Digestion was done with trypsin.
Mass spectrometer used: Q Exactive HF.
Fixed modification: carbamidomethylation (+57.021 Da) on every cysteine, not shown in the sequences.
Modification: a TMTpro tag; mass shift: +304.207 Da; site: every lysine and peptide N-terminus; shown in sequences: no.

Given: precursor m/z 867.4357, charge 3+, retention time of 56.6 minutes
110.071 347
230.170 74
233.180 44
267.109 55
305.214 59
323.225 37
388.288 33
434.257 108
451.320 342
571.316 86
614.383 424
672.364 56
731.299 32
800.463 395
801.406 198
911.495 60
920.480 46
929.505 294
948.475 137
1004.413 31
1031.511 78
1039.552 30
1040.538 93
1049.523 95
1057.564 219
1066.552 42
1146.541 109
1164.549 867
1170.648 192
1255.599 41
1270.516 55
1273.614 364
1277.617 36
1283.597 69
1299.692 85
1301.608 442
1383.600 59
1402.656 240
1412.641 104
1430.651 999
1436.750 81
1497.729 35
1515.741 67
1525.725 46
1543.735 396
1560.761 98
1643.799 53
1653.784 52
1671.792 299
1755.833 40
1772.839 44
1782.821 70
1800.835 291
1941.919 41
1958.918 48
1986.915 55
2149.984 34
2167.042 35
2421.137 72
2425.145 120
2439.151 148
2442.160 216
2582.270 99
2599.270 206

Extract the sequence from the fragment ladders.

Precursor at m/z 867.4357 and 3+, hence neutral mass 2599.285 Da.

y ladder as read from the C-terminus, with water plus a proton (19.018) as the base:
y1 451.320: +432.302 = K(+304.21)
y2 614.383: +163.063 = Y
y3 800.463: +186.080 = W
y4 929.505: +129.042 = E
y5 1057.564: +128.059 = Q
y6 1170.648: +113.084 = L/I
y7 1299.692: +129.044 = E
y8 1436.750: +137.058 = H
y? 2167.042: +730.292 = a stretch that the mass alone does not identify
From the last y ion up to MH+: 433.25 = E with the terminal +304.21

Reading from the N-terminal end, the b series starts at a proton (1.007):
b1 434.257: +433.250 = E with the terminal +304.21
b2 571.316: +137.059 = H
b3 672.364: +101.048 = T
b4 801.406: +129.042 = E
b5 948.475: +147.069 = F
b6 1049.523: +101.048 = T
b7 1164.549: +115.026 = D
b8 1301.608: +137.059 = H
b9 1430.651: +129.043 = E
b10 1543.735: +113.084 = L/I
b11 1671.792: +128.057 = Q
b12 1800.835: +129.043 = E
b13 1986.915: +186.080 = W
b14 2149.984: +163.069 = Y
Step from the last b ion to MH+ less water: 432.30 = K(+304.21)

Assigned peptide EHTEFTDHELQEWYK, theoretical mass 2599.284 Da. Caveat: nothing in these steps tells L from I.

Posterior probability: 0.99
Interpreted peaks:
110.071  imm H
267.109  HE internal
305.214  whole tag
434.257  b1
451.320  y1
571.316  b2
614.383  y2
672.364  b3
800.463  y3
801.406  b4
911.495  y4-H2O
920.480  a5
929.505  y4
948.475  b5
1031.511  b6-H2O
1039.552  y5-H2O
1040.538  y5-NH3
1049.523  b6
1057.564  y5
1146.541  b7-H2O
1164.549  b7
1170.648  y6
1273.614  a8
1283.597  b8-H2O
1299.692  y7
1301.608  b8
1402.656  a9
1412.641  b9-H2O
1430.651  b9
1436.750  y8
1515.741  a10
1525.725  b10-H2O
1543.735  b10
1643.799  a11
1653.784  b11-H2O
1671.792  b11
1772.839  a12
1782.821  b12-H2O
1800.835  b12
1958.918  a13
1986.915  b13
2149.984  b14
2167.042  y14